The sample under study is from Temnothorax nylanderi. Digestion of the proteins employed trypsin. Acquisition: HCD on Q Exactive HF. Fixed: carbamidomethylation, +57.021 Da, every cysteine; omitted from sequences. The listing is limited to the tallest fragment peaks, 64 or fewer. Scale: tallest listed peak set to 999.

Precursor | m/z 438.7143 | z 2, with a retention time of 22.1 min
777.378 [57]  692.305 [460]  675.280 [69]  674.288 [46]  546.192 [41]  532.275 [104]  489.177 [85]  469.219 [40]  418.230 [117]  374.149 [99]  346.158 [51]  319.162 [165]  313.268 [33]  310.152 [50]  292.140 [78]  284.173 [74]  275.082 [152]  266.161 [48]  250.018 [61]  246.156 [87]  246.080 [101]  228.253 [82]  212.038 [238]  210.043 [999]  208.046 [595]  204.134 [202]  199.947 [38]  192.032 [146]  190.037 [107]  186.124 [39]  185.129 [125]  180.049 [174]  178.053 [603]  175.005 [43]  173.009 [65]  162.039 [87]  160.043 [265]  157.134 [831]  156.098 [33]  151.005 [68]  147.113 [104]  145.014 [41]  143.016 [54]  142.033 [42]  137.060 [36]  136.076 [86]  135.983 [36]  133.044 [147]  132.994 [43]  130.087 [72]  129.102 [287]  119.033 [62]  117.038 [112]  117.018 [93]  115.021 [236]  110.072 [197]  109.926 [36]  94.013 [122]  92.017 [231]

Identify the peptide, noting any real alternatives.
AICNVN[Deamidated]GK (0.99)

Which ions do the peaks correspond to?
129.102 [y1-H2O], 130.087 [y1-NH3], 133.044 [C(cam) immonium], 147.113 [y1], 157.134 [a2], 185.129 [b2], 186.124 [y2-H2O], 204.134 [y2], 319.162 [y3], 374.149 [internal-CNV], 418.230 [y4], 489.177 [internal-CNVN[Deamidated]], 532.275 [y5], 675.280 [y6-NH3], 692.305 [y6]

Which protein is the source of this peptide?
Kielin/chordin-like protein isoform X1 (LOC112466885, A0A6J1R7I0, Temnothorax curvispinosus), residues 171 to 178 (shared; other genes: 2).

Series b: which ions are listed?
b2.

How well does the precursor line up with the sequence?
We calculate m/z 438.7158, so the error is -3.5 ppm.

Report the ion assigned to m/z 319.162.
m/z 319.162: y3, the last 3 residues (NGK), charge 1+.